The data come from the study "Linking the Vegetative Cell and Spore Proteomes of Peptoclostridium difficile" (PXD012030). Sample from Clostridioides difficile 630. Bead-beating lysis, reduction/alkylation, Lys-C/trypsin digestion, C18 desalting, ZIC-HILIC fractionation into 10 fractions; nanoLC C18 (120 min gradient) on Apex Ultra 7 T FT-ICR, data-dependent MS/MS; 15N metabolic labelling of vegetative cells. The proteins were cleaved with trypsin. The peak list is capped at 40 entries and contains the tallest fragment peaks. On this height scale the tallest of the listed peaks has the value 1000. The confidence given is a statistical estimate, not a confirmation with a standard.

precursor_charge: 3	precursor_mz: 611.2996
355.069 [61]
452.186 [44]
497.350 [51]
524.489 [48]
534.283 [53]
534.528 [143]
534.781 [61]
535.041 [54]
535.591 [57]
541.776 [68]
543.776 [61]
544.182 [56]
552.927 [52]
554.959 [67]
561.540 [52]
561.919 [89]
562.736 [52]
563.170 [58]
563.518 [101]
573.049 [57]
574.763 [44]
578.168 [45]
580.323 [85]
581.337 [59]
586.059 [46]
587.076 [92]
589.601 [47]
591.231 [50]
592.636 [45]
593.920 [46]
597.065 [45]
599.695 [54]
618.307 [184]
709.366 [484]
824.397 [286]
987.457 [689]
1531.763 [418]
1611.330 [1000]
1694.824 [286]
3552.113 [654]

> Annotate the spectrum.
y7 at 987.457, y5 at 709.366, y12 at 1531.763, y13 at 1694.824, y6 at 824.397, b5 at 618.307, y4 at 580.323

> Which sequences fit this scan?
HYLFGVQYDEYNKR
Certainty: 99%

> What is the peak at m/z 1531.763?
The signal at m/z 1531.763 corresponds to y12, namely the last 12 residues (LFGVQYDEYNKR), charge 1+.